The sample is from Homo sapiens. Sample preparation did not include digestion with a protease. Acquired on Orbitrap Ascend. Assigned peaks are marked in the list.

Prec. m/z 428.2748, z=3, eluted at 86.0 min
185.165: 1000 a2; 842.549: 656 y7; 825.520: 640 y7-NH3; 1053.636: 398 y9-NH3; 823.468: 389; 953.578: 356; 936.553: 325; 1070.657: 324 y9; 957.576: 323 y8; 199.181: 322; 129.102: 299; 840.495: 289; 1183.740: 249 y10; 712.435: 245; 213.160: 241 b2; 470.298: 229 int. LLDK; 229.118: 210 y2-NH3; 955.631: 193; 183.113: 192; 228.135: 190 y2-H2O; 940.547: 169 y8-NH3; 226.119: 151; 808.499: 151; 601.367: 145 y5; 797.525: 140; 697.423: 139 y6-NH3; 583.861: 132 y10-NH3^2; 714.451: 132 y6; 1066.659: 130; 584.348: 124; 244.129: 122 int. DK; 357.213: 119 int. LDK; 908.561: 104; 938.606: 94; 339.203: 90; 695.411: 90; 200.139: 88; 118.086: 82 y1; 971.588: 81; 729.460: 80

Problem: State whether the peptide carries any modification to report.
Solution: None to report.

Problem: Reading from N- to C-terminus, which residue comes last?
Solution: Valine (V).

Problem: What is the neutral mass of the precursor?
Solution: The calculation (m/z − 1.00728) × 3 returns 1281.803 Da.

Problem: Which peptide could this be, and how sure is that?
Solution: VLLDKIKNLQV (0.99)

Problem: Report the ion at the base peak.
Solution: m/z 185.165 = a2; the first 2 residues (VL), charge 1+, minus CO.

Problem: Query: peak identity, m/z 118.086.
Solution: Assignment for m/z 118.086: y1, i.e. the last residue (V), charge 1+.

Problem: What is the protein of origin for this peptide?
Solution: Collagen alpha-3(VI) chain (COL6A3, P12111), residues 2468 to 2478.

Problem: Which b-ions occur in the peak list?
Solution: b2.